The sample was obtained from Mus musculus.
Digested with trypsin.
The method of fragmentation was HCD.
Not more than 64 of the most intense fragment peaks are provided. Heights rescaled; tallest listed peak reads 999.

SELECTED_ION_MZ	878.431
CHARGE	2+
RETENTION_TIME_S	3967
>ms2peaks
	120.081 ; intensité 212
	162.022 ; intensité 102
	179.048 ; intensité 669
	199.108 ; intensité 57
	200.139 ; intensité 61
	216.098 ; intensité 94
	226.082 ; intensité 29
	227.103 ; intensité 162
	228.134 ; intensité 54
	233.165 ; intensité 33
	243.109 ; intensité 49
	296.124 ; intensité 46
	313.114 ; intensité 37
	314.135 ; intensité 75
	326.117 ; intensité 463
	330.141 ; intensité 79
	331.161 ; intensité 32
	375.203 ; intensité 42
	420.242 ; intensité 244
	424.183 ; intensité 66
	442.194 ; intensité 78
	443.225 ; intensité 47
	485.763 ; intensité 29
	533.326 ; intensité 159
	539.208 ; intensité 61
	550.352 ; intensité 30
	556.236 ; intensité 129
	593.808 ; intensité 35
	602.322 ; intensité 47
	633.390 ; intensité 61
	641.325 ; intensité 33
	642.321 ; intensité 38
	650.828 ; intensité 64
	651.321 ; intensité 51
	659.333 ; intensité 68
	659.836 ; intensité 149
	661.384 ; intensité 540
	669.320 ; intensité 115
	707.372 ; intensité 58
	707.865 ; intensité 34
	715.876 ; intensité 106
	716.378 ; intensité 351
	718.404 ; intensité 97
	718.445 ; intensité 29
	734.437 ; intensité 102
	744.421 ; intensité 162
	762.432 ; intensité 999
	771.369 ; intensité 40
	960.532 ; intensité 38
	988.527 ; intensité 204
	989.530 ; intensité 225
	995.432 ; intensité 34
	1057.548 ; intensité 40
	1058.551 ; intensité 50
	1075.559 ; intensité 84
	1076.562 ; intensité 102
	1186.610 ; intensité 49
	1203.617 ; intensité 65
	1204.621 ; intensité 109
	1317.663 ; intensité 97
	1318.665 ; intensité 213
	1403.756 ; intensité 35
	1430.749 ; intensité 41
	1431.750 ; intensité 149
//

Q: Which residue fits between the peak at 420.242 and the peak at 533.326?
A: The difference is 113.084, which corresponds to leucine or isoleucine (L/I), residue mass 113.084.

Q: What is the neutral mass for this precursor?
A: 1754.847 Da, where the mass equals 2 times (m/z − 1.00728).

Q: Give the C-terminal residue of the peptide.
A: Cysteine [C].

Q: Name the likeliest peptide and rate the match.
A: [TMTpro]-DLQTPESQNLFC[Carbamidomethyl]
Probability: 0.99

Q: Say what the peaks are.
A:
mz,ion
179.048,y1
326.117,y2
420.242,b1
533.326,b2
661.384,b3
762.432,b4
988.527,b6
1075.559,b7
1203.617,b8
1317.663,b9
1430.749,b10
744.421,b4-18
1057.548,b7-18
633.390,a3
734.437,a4
960.532,a6
199.108,int TP
200.139,int NL-28
216.098,int SQ
227.103,int PE
228.134,int NL
243.109,int QN
296.124,int PES-18
314.135,int PES
330.141,int SQN
375.203,int NLF
442.194,int PESQ
443.225,int SQNL
556.236,int PESQN
669.320,int PESQNL
120.081,F immonium
989.530,b6 iso1
1058.551,b7-18 iso1
1076.562,b7 iso1

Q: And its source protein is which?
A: Protein VAC14 homolog (Vac14, Q80WQ2), residues 608 to 619.